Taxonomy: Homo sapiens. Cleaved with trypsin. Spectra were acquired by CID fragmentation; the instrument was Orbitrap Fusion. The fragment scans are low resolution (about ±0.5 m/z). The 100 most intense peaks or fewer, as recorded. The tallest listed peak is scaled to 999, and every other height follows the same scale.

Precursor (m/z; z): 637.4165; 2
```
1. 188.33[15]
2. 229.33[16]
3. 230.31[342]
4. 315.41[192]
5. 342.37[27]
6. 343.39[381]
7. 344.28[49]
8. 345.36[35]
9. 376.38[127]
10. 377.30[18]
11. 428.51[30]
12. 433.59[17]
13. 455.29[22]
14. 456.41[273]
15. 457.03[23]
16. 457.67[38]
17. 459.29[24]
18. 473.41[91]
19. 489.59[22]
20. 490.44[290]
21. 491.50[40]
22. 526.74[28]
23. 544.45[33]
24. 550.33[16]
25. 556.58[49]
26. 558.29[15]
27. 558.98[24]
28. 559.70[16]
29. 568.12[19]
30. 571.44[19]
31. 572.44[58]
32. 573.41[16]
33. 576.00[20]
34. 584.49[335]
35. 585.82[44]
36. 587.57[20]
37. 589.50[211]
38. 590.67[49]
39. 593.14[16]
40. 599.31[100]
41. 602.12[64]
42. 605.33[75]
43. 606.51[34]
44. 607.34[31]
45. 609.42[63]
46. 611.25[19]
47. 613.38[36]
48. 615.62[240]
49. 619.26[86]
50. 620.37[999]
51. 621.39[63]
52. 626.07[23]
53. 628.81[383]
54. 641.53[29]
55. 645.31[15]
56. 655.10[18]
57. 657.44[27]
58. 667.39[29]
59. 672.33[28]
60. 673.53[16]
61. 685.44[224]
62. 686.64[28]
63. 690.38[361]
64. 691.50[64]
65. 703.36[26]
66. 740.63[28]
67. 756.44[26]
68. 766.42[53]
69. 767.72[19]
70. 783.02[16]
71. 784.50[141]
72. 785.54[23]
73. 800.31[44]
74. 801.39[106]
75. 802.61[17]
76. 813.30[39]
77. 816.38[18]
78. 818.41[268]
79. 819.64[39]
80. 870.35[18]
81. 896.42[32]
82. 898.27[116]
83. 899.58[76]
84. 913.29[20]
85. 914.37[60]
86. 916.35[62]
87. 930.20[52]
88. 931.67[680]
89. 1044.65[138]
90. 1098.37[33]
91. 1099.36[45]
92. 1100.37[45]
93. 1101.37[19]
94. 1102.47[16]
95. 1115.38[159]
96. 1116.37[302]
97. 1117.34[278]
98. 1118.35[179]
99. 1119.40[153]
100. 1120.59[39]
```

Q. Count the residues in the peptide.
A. Peptide length = 7 residues.

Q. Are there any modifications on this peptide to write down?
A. Yes. To report: a TMT 6/10/11-plex tag on the N-terminus and a TMT 6/10/11-plex tag on K7.

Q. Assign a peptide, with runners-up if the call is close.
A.
  (tmt)-ILQTVNK(tmt) 0.99

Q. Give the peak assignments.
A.
m/z 931.67: y_6
m/z 628.81: precursor-H2O++
m/z 343.39: b_1
m/z 690.38: y_4
m/z 584.49: b_3
m/z 490.44: y_2
m/z 456.41: b_2
m/z 818.41: y_5
m/z 685.44: b_4
m/z 589.50: y_3
m/z 315.41: a_1
m/z 784.50: b_5
m/z 376.38: y_1
m/z 473.41: y_2-NH3
m/z 691.50: y_4 13C
m/z 572.44: y_3-NH3
m/z 590.67: y_3 13C
m/z 556.58: a_3
m/z 491.50: y_2 13C
m/z 428.51: a_2
m/z 785.54: b_5 13C
m/z 377.30: y_1 13C
m/z 573.41: y_3-NH3 13C

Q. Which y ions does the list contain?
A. y1, y2, y3, y4, y5 and y6.